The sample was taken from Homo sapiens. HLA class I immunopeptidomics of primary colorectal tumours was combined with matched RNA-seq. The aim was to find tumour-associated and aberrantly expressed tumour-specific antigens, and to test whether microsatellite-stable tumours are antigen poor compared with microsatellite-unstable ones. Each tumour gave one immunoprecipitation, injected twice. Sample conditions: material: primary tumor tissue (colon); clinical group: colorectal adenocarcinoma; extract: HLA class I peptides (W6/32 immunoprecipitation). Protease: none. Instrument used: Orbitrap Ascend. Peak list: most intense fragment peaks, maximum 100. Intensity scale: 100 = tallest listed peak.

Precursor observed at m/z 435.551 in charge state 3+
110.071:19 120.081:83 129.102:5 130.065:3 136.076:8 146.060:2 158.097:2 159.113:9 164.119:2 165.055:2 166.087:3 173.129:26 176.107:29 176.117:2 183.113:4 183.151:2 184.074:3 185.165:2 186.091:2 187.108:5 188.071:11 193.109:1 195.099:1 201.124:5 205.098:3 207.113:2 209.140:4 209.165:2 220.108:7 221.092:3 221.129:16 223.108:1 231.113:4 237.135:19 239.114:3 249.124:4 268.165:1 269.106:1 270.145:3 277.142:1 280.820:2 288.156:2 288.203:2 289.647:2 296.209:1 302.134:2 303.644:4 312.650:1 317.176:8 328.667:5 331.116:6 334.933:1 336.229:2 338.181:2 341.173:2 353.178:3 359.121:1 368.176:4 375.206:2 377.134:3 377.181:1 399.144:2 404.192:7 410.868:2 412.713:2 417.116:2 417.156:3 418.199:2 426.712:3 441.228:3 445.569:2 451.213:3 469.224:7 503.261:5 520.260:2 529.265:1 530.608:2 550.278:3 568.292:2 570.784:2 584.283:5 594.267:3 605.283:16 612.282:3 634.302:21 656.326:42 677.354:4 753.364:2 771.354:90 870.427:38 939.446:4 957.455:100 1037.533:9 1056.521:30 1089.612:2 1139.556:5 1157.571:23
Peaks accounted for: 205.10 [y1+] | 656.33 [y5+] | 328.67 [y5++] | 771.35 [y6+] | 870.43 [y7+] | 957.46 [y8+] | 1056.52 [y9+] | 1157.57 [y10+] | 249.12 [b2+] | 426.71 [y7-H2O++] | 939.45 [y8-H2O+] | 1139.56 [y10-H2O+] | 231.11 [b2-H2O+] | 221.13 [a2+] | 159.11 [VS-CO internal] | 173.13 [TV-CO internal] | 183.11 [TV-H2O internal] | 187.11 [VS internal] | 201.12 [TV internal] | 270.15 [TVS-H2O internal] | 288.16 [TVS internal] | 302.13 [SVD internal] | 110.07 [H immonium] | 120.08 [F immonium]
Ranked matches: {"FTVSVDHRGTW": "99%"}
Calculated mass: 1303.6309 Da
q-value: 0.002
Protein: Translocon-associated protein subunit delta (SSR4, P51571)
Position in protein: 132-142
Measured neutral mass: 1303.631 Da
Residues whose order the peaks leave open: H7-T10